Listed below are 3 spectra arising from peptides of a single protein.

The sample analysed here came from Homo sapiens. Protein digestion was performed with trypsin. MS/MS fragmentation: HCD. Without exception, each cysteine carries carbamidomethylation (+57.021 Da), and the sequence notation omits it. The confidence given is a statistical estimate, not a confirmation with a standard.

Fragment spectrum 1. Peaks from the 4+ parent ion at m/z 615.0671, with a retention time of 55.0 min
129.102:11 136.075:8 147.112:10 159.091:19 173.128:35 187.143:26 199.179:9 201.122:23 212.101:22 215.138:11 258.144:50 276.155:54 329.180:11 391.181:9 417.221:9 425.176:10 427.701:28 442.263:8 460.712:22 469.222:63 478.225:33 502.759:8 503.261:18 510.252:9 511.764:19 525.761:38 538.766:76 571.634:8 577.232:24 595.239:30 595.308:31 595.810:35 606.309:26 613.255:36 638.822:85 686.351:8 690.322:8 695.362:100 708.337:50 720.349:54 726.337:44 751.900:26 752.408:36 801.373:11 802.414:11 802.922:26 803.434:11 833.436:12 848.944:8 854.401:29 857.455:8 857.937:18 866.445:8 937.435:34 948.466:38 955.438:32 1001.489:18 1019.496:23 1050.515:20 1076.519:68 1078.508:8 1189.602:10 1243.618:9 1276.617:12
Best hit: EGHTSTIQTLLSLGADINSKDEK
Confidence in the match: 0.99
Peaks accounted for:
y1: 147.112
y2: 276.155
y3: 391.181
y5: 606.309
y6: 720.349
y7: 833.436
y7 2+: 417.221
y8: 948.466
y9: 1019.496
y9 2+: 510.252
y10: 1076.519
y10 2+: 538.766
y11: 1189.602
y11 2+: 595.308
y12: 1276.617
y12 2+: 638.822
y13 2+: 695.362
y14 2+: 751.900
y16 2+: 866.445
b4: 425.176
b6: 613.255
b7: 726.337
b8: 854.401
b8 2+: 427.701
b9: 955.438
b9 2+: 478.225
y1-H2O: 129.102
y2-H2O: 258.144
y9-H2O: 1001.489
y13-H2O 2+: 686.351
y16-H2O 2+: 857.455
y16-NH3 2+: 857.937
b6-H2O: 595.239
b7-H2O: 708.337
b9-H2O: 937.435
b9-H2O 2+: 469.222
b10-H2O: 1050.515
b10-H2O 2+: 525.761
int. LS-CO: 173.128
int. TI-CO: 187.143
int. LS: 201.122
int. TI: 215.138
int. SLGA: 329.180
y11 2+ 13C: 595.810
y14 2+ 13C: 752.408

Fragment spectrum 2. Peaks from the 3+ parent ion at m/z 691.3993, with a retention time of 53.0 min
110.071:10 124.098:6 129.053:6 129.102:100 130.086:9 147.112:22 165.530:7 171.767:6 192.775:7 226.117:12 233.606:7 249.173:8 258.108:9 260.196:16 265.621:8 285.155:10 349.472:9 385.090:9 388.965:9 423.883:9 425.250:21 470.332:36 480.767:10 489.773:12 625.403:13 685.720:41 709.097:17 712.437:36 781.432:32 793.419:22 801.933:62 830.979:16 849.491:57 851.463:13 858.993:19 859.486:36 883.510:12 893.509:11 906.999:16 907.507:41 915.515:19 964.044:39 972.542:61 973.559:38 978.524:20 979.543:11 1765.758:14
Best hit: KNLGVIQELVEHGANPLLK
Confidence in the match: 0.99
Peaks accounted for:
y1: 147.112
y2: 260.196
y4: 470.332
y7: 712.437
y8: 849.491
y8 2+: 425.250
y9: 978.524
y9 2+: 489.773
y16 2+: 858.993
y17 2+: 915.515
y18 2+: 972.542
b6: 625.403
b15 2+: 801.933
b17 2+: 906.999
y1-H2O: 129.102
y1-NH3: 130.086
y9-H2O 2+: 480.767
y18-NH3 2+: 964.044
b2-NH3: 226.117
b15-NH3 2+: 793.419
precursor-NH3 3+: 685.720
int. QE: 258.108
int. NLG: 285.155
immonium H: 110.071

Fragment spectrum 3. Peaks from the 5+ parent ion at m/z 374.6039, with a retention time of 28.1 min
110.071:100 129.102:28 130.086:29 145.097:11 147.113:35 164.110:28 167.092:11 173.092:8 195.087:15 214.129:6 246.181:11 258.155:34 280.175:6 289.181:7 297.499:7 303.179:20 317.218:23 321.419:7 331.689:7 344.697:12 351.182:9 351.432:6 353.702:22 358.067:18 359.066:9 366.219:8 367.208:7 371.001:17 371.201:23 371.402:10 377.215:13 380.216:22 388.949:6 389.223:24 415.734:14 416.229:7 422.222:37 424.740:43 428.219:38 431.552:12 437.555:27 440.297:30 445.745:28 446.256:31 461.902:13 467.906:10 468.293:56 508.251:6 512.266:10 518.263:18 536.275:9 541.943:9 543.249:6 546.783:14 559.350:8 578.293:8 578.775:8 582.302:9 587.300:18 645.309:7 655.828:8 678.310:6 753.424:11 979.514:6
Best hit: RTPLHTAAMHGHLEAVK
Confidence in the match: 0.99
Peaks accounted for:
y1: 147.113
y2: 246.181
y3: 317.218
y4: 446.256
y5 2+: 280.175
y7: 753.424
y7 2+: 377.215
y8 2+: 445.745
y8 3+: 297.499
y10 2+: 546.783
y11 2+: 582.302
y12 3+: 422.222
y13 3+: 467.906
b2: 258.155
b4: 468.293
b5 2+: 303.179
b6 2+: 353.702
b7 2+: 389.223
b8 2+: 424.740
b9: 979.514
b11 2+: 587.300
b12 2+: 655.828
b12 3+: 437.555
b14 3+: 518.263
b15 3+: 541.943
y1-H2O: 129.102
y1-NH3: 130.086
b6-H2O 2+: 344.697
b7-H2O 2+: 380.216
b8-H2O 2+: 415.734
b8-NH3 2+: 416.229
b11-H2O 2+: 578.293
a4: 440.297
precursor-H2O 5+: 371.001
precursor-NH3 5+: 371.201
int. TA-CO: 145.097
int. HG-CO: 167.092
int. TA: 173.092
int. HG: 195.087
immonium H: 110.071
precursor-NH3 5+ 13C: 371.402

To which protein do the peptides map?
Ankyrin repeat domain-containing protein 16 (ANKRD16, Q6P6B7).

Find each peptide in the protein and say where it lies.
KNLGVIQELVEHGANPLLK (115-133), RTPLHTAAMHGHLEAVK (172-188), EGHTSTIQTLLSLGADINSKDEK (284-306).

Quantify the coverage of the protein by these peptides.
The peptides cover 59 of the 361 residues, i.e. 16%.